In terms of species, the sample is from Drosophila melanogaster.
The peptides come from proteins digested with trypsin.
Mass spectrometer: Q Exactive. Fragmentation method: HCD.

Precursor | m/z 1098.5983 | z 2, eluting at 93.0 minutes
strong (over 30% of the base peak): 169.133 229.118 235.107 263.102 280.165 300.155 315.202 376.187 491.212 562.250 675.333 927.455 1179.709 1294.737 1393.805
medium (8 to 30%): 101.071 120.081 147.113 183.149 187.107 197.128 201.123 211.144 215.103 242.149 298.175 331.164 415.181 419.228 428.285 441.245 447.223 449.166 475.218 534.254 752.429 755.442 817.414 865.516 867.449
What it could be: {"DFLDALQVDPLTIQQALPAK": "99%"}
PTMs: none | Formula: C100H162N24O31 | Matched intensity: 78% | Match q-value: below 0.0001 | From protein: Nucleoporin Nup188 (Nup188, A0A0B4K859) | Residues: 972-991
Fragment annotation:
* 101.071 = Imm-Q
* 120.081 = Imm-F
* 147.113 = y1
* 183.149 = internal PL-CO
* 187.107 = internal VD-CO
* 201.123 = y2-NH3
* 211.144 = internal PL
* 215.103 = internal VD
* 229.118 = internal LD
* 235.107 = a2
* 242.149 = internal LQ
* 263.102 = b2
* 298.175 = y3-NH3
* 300.155 = internal LDA
* 315.202 = y3
* 376.187 = b3
* 428.285 = y4
* 441.245 = internal IQQA
* 447.223 = internal FLDA
* 491.212 = b4
* 534.254 = a5
* 562.250 = b5
* 675.333 = b6
* 752.429 = y14-H2O++
* 755.442 = y7
* 1179.709 = y11
* 1294.737 = y12
* 1393.805 = y13